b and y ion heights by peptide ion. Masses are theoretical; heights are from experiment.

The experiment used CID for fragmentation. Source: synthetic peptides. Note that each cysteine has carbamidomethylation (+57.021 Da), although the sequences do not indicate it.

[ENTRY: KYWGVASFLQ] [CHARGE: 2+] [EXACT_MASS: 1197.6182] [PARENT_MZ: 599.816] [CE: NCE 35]
260.16[20] y2;
292.17[4] b2;
407.23[11] y3;
470.24[4] b8^2;
478.24[12] b3;
494.26[19] y4;
526.78[11] b9^2;
535.27[8] b4;
565.30[76] y5;
634.33[100] b5;
664.37[5] y6;
705.37[36] b6;
721.39[14] y7;
792.40[17] b7;
907.47[10] y8;
939.47[34] b8;
1052.56[92] b9;
1070.53[1] y9

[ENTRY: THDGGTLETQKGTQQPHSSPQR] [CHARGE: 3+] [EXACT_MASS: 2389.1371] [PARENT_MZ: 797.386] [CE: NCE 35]
239.11[10] b2;
285.12[1] b6^2;
354.14[8] b3;
400.23[4] y3;
404.71[8] y7^2;
411.16[3] b4;
456.71[2] b9^2;
487.26[8] y4;
574.29[15] y5;
583.29[4] y10^2;
611.80[6] y11^2;
663.82[3] b13^2;
675.85[10] y12^2;
682.32[4] b7;
711.35[4] y6;
727.85[9] b14^2;
739.88[10] y13^2;
790.40[9] y14^2;
791.88[16] b15^2;
808.41[43] y7;
811.36[3] b8;
854.92[23] y15^2;
908.93[5] b17^2;
912.41[13] b9;
936.46[10] y8;
952.45[11] b18^2;
990.50[13] y18^2;
995.96[4] b19^2;
1019.01[40] y19^2;
1040.46[3] b10;
1044.49[4] b20^2;
1064.52[1] y9;
1076.52[100] y20^2;
1145.05[1] y21^2;
1168.56[2] b11;
1222.59[8] y11;
1225.58[1] b12;
1350.69[3] y12;
1582.75[5] b15

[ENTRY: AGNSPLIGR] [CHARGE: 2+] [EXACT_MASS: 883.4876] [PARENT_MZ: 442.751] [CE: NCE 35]
175.12[2] y1;
232.14[33] y2;
243.11[6] b3;
278.18[4] y5^2;
321.70[1] y6^2;
330.14[43] b4;
345.22[8] y3;
378.72[14] y7^2;
407.23[2] y8^2;
458.31[4] y4;
540.28[3] b6;
555.36[100] y5;
642.39[18] y6;
653.36[13] b7;
756.44[3] y7

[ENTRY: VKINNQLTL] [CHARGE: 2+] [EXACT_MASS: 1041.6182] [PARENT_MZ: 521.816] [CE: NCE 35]
228.17[14] b2;
233.15[30] y2;
341.25[6] b3;
346.23[10] y3;
349.20[3] b6^2;
405.75[6] b7^2;
455.30[17] b4;
456.27[100] b8^2;
472.28[11] y8^2;
474.29[24] y4;
569.34[21] b5;
588.34[11] y5;
697.40[44] b6;
702.38[8] y6;
810.48[68] b7;
815.46[29] y7;
911.53[43] b8

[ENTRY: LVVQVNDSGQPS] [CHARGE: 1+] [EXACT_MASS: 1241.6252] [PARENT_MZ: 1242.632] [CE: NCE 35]
440.29[1] b4;
539.36[3] b5;
653.40[2] b6;
704.28[2] y7;
768.43[5] b7;
803.35[2] y8;
855.46[6] b8;
912.48[5] b9;
931.41[2] y9;
1030.48[1] y10;
1040.54[100] b10;
1137.59[6] b11

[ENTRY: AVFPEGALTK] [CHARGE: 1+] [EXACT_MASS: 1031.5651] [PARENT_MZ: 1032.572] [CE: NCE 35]
361.24[4] y3;
415.23[1] b4;
432.28[5] y4;
489.30[27] y5;
544.28[2] b5;
601.30[3] b6;
618.35[3] y6;
672.34[17] b7;
715.40[100] y7;
785.42[25] b8;
862.47[59] y8;
886.47[18] b9;
961.54[2] y9

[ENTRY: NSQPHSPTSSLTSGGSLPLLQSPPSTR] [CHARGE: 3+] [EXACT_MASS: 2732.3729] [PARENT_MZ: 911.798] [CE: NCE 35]
363.20[1] y3;
460.25[3] y4;
468.71[1] b9^2;
548.31[17] y10^2;
557.30[59] y5;
564.25[1] b5;
604.85[4] y11^2;
644.34[42] y6;
648.37[1] y12^2;
651.28[3] b6;
676.88[2] y13^2;
691.32[2] b14^2;
705.39[2] y14^2;
719.83[3] b15^2;
748.91[3] y15^2;
763.35[8] b16^2;
772.39[23] y7;
799.43[3] y16^2;
819.89[55] b17^2;
849.38[2] b8;
855.97[2] y17^2;
868.42[4] b18^2;
885.48[15] y8;
899.49[9] y18^2;
924.96[2] b19^2;
936.42[2] b9;
981.50[20] b20^2;
998.56[3] y9;
1023.45[3] b10;
1042.06[2] y21^2;
1045.53[38] b21^2;
1089.05[69] b22^2;
1095.62[100] y10;
1136.53[3] b11;
1137.57[4] b23^2;
1154.10[1] y23^2;
1202.63[3] y24^2;
1208.70[7] y11;
1229.61[2] b25^2;
1237.58[3] b12;
1280.14[3] b26^2;
1295.73[3] y12;
1310.17[1] y26^2;
1324.61[1] b13;
1352.75[2] y13;
1381.63[1] b14;
1409.77[2] y14;
1525.69[2] b16;
1638.77[10] b17

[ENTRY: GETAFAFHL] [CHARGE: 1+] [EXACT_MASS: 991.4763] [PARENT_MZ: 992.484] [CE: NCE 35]
416.23[16] y3;
487.27[10] y4;
577.26[6] b6;
634.33[11] y5;
705.37[6] y6;
724.33[16] b7;
806.42[18] y7;
861.39[100] b8

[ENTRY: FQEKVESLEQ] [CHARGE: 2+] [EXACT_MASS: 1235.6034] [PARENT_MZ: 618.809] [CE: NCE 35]
276.12[31] y2;
389.20[6] y3;
405.18[8] b3;
476.24[26] y4;
481.25[3] y8^2;
533.27[9] b4;
545.77[15] b9^2;
605.28[13] y5;
632.34[13] b5;
704.35[6] y6;
761.38[41] b6;
832.44[9] y7;
848.41[12] b7;
961.50[100] b8;
1090.54[85] b9

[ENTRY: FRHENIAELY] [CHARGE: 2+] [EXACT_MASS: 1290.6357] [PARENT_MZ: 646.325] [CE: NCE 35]
295.17[8] y2;
304.18[2] b2;
399.21[4] b6^2;
434.72[9] b7^2;
441.24[1] b3;
495.24[2] y4;
499.25[78] b8^2;
555.79[100] b9^2;
570.28[3] b4;
684.32[3] b5;
797.41[13] b6;
868.44[9] b7;
988.47[2] y8;
997.48[18] b8;
1110.57[2] b9

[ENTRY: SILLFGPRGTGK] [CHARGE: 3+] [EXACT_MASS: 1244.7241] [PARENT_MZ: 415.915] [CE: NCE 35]
201.12[10] b2;
314.21[2] b3;
336.69[2] y7^2;
410.23[3] y8^2;
466.77[5] y9^2;
523.31[100] y10^2